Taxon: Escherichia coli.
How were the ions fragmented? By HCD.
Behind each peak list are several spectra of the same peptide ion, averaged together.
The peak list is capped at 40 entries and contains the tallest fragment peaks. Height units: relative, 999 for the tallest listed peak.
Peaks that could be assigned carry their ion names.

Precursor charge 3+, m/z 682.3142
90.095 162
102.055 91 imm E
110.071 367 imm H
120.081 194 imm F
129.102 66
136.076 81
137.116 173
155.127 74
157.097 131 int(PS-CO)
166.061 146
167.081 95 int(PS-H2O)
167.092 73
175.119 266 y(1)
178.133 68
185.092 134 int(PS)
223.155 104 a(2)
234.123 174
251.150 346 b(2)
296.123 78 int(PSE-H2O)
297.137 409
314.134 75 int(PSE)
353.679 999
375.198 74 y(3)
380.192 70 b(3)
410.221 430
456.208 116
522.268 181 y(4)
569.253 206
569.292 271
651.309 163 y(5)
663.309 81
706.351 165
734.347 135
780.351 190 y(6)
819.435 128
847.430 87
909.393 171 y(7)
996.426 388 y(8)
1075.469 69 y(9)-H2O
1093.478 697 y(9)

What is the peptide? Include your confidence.
LHEEAM(+57.02)ALPSEEEFAER
Confidence: fairly confident
Competing matches: LHEE(+57.02)AMALPSEEEFAER (doubtful)
Same sequence; the site is what is uncertain.